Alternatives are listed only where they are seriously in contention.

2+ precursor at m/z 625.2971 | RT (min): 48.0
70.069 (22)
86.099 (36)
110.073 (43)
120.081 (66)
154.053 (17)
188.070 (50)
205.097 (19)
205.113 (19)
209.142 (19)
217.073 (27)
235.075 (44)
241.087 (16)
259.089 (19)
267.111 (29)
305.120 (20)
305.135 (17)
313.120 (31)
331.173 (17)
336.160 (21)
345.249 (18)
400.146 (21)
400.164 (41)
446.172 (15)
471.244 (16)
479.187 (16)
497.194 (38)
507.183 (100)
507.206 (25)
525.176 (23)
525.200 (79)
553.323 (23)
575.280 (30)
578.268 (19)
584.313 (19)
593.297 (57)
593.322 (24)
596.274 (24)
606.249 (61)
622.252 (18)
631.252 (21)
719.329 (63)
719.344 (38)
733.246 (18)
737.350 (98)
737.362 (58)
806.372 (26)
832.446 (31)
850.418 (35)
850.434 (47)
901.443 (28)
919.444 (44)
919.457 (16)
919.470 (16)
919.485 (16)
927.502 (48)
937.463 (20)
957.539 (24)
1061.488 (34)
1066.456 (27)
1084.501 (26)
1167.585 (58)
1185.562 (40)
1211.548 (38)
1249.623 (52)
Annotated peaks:
313.120: y2
400.146: y3
259.089: b2
525.200: b4
737.350: b6
850.434: b7
937.463: b8
1084.501: b9
507.183: b4-H2O
606.249: b5-H2O
719.329: b6-H2O
919.457: b8-H2O
593.297: precursor-CH4SO++
86.099: immonium L/I
110.073: immonium H
120.081: immonium F
Match: EEEHVILSM(+15.99)F
Estimated confidence: 99%
Elemental formula: C55H84N12O19S
Error: +8.0 ppm
Intensity explained: 37%
Backbone bonds with an ion: 6 of 9

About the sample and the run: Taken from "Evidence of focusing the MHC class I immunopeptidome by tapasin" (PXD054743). Source organism: Homo sapiens. Sample conditions: strain: LCL 721.220; material: B-lymphoblast cell line; genotype: HLA-B*44:05 with tapasin; extract: MHC class I immunoaffinity purified peptides, acid eluted; fraction: 4. Peptides analyzed as is, no protease digest. The experiment used TripleTOF 5600 as its mass spectrometer.